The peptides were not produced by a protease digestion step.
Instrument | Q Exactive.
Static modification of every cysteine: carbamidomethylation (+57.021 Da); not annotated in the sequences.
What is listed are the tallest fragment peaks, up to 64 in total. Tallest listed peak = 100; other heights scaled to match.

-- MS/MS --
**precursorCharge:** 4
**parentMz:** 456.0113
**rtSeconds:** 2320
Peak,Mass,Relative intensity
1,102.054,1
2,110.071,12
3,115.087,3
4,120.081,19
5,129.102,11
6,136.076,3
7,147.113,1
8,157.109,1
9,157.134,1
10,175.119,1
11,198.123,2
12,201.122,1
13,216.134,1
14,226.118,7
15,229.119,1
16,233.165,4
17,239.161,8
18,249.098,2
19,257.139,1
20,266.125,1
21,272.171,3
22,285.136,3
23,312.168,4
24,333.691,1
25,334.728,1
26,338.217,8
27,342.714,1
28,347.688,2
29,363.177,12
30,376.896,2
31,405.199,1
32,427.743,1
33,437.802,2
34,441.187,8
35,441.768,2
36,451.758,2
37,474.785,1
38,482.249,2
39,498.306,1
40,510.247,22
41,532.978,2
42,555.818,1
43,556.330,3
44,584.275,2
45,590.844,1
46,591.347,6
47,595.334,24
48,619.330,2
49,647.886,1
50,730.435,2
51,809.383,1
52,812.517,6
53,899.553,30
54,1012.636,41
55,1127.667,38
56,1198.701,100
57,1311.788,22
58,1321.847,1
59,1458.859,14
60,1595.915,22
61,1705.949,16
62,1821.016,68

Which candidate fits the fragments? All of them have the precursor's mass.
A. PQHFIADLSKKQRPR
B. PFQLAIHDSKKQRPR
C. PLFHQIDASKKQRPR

The peptide is PQHFIADLSKKQRPR (A). Matched b and y ions: 20 for A, 6 for B and 8 for C.

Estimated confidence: 0.99
Ions assigned:
1198.701: y10+
1821.016: prec+
1012.636: y8+
1127.667: y9+
899.553: y7+
510.247: b4+
1595.915: y13+
1311.788: y11+
120.081: imm(F)
1705.949: y14-H2O+
1458.859: y12+
363.177: b3+
110.071: imm(H)
338.217: y8+++
226.118: b2+
591.347: y10-NH3++
812.517: y6+
312.168: b5++
272.171: y2+
556.330: y4+
285.136: HF internal
198.123: a2+
347.688: b6++
441.768: y7-NH3++
451.758: prec-NH3++++
482.249: a4+
498.306: y8-NH3++
647.886: y11-NH3++
590.844: y10-H2O++
266.125: QH internal
201.122: LS internal
405.199: b7++
555.818: y9-NH3++
257.139: HF-CO internal
175.119: y1+
809.383: b7+
157.109: y1-H2O+
342.714: y5++
229.119: DL internal
216.134: SK internal